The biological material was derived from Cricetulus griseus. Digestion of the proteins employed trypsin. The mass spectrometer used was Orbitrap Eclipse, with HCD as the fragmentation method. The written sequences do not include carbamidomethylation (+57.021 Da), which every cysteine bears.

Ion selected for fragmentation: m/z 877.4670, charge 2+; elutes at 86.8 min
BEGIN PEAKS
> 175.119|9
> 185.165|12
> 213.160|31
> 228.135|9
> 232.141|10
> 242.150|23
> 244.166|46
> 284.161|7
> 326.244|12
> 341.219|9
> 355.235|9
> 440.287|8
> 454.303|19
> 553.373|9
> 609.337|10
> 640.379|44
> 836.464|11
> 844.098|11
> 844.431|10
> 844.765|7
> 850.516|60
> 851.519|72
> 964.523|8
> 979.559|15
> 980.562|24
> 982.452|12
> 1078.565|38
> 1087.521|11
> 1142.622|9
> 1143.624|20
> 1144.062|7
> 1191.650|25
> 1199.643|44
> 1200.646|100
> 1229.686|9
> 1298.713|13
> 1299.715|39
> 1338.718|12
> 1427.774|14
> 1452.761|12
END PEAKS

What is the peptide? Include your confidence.
TTVNFINQNLFTSVR
Est. probability: 0.99

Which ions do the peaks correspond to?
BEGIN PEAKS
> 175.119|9 y1
> 185.165|12 unassigned
> 213.160|31 unassigned
> 228.135|9 unassigned
> 232.141|10 unassigned
> 242.150|23 unassigned
> 244.166|46 unassigned
> 284.161|7 b3-H2O
> 326.244|12 unassigned
> 341.219|9 unassigned
> 355.235|9 unassigned
> 440.287|8 unassigned
> 454.303|19 unassigned
> 553.373|9 unassigned
> 609.337|10 y5
> 640.379|44 unassigned
> 836.464|11 y7
> 844.098|11 unassigned
> 844.431|10 unassigned
> 844.765|7 unassigned
> 850.516|60 unassigned
> 851.519|72 unassigned
> 964.523|8 y8
> 979.559|15 unassigned
> 980.562|24 unassigned
> 982.452|12 unassigned
> 1078.565|38 y9
> 1087.521|11 unassigned
> 1142.622|9 unassigned
> 1143.624|20 unassigned
> 1144.062|7 unassigned
> 1191.650|25 y10
> 1199.643|44 unassigned
> 1200.646|100 unassigned
> 1229.686|9 unassigned
> 1298.713|13 unassigned
> 1299.715|39 unassigned
> 1338.718|12 y11
> 1427.774|14 unassigned
> 1452.761|12 y12
END PEAKS
Another precursor seems to contribute: VLIQVGYEPLPPTIGR [z=2] - b2 at 213.160, y2 at 232.141, b3 at 326.244, b4 at 454.303, b5 at 553.373, y6 at 640.379, y8 at 850.516, y9 at 979.559, y10 at 1142.622, y11 at 1199.643, y12 at 1298.713